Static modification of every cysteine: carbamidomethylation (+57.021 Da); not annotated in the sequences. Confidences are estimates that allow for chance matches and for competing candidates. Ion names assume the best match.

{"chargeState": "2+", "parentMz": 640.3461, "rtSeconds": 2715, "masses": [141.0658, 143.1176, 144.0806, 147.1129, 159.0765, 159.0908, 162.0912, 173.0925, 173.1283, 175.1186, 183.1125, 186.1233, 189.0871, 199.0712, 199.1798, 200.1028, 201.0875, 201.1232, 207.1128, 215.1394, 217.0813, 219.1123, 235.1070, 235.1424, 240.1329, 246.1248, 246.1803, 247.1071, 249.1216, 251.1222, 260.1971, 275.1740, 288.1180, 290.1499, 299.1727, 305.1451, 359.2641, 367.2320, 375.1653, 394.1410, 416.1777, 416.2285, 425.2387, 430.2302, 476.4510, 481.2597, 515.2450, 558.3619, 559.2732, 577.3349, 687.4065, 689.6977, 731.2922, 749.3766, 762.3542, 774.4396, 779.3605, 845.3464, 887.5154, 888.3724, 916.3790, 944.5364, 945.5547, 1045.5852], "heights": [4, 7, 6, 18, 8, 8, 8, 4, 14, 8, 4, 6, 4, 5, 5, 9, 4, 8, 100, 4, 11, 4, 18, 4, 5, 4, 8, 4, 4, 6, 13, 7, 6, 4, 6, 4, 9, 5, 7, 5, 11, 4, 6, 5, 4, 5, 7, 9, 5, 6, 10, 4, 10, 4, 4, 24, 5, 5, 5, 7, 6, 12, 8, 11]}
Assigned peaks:
ion	m/z
y(1)+	147.1129
y(2)+	260.1971
y(3)+	359.2641
y(5)+	558.3619
y(6)+	687.4065
y(7)+	774.4396
y(8)+	887.5154
y(9)+	944.5364
y(10)+	1045.5852
b(2)+	235.1070
b(4)-H2O+	375.1653
a(2)+	207.1128
TG-H2O internal	141.0658
TG internal	159.0765
EA-CO internal	173.0925
LS-CO internal	173.1283
LS-H2O internal	183.1125
SE-CO internal	189.0871
SE-H2O internal	199.0712
AQ internal	200.1028
EA internal	201.0875
LS internal	201.1232
SE internal	217.0813
FT internal	249.1216
SEA internal	288.1180
AQV internal	299.1727
SEAQ internal	416.1777
Leading candidate: SFTGLSEAQVLK
ID confidence: very strong, 99%
Modified residues: none | Chemical formula: C57H94N14O19 | Theoretical neutral mass: 1278.6820 Da | Mass error: -3.4 ppm | Matched intensity: 62% | Backbone bonds with an ion: 9 of 11 | From protein: Aspartate aminotransferase (MMYC01_200901, A0A175WED4) | Protein positions: 365-376 | Cleavage: one end was not made by the enzyme | Order taken from the database: S1-F2, A8-Q9

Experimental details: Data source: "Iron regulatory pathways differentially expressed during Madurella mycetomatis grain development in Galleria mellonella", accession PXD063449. The sample was taken from Madurella mycetomatis. Conditions of this sample: strain: MM55; material: mycelia; treatment: iron limitation; time: 7 days; medium: iron-deplete yeast nitrogen base with glucose and glutamine, pH 6.5; extract: SDS lysate, FASP tryptic digest. The protease used was trypsin. Fragmentation: HCD; instrument: Q Exactive.